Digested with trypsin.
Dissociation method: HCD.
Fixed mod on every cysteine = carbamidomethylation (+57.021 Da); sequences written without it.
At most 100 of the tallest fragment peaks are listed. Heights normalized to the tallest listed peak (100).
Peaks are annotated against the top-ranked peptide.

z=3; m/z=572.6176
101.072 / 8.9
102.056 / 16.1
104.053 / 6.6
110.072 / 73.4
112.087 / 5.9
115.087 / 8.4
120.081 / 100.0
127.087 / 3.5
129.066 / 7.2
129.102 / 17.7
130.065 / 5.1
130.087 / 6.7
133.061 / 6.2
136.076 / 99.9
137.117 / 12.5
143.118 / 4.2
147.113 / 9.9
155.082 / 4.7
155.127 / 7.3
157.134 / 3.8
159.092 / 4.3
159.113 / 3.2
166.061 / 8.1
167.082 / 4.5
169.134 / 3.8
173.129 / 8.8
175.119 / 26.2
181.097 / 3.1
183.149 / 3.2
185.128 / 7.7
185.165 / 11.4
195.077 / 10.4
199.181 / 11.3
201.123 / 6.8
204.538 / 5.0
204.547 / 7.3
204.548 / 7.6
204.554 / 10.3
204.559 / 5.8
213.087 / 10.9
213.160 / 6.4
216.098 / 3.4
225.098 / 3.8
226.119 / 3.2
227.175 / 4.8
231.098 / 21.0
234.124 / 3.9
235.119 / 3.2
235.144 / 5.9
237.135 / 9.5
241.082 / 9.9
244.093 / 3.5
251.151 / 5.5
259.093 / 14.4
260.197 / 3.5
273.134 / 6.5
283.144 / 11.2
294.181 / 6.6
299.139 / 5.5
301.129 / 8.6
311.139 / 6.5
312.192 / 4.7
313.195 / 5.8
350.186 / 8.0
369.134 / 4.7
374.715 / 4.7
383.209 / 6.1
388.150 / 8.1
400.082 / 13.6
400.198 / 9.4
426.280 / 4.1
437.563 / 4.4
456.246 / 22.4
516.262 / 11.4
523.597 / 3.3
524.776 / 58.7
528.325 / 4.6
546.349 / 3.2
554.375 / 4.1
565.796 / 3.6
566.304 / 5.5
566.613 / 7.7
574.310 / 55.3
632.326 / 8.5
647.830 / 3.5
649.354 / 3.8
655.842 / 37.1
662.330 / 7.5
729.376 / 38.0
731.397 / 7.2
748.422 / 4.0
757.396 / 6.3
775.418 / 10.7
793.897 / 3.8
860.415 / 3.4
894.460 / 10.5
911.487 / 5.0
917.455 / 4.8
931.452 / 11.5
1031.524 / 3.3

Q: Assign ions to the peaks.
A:
m/z 102.056: a1
m/z 110.072: imm. H
m/z 112.087: imm. R-NH3
m/z 120.081: imm. F
m/z 136.076: imm. Y
m/z 175.119: y1
m/z 231.098: a2
m/z 237.135: int VH
m/z 241.082: b2-H2O
m/z 259.093: b2
m/z 273.134: int HY-CO
m/z 283.144: int FY-CO
m/z 301.129: int HY
m/z 311.139: int FY
m/z 374.715: y6^2
m/z 388.150: b3-H2O
m/z 400.198: int YVH
m/z 437.563: y10^3
m/z 456.246: y7^2
m/z 516.262: y8-NH3^2
m/z 524.776: y8^2
m/z 565.796: y9-NH3^2
m/z 566.613: p-H2O^3
m/z 574.310: y9^2
m/z 632.326: y5-NH3
m/z 649.354: y5
m/z 655.842: y10^2
m/z 729.376: y11^2
m/z 731.397: y6-NH3
m/z 748.422: y6
m/z 793.897: y12^2
m/z 894.460: y7-NH3
m/z 911.487: y7
m/z 1031.524: y8-NH3

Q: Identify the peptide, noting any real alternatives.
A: {"EEFYVHYVGFNRR": "99%"}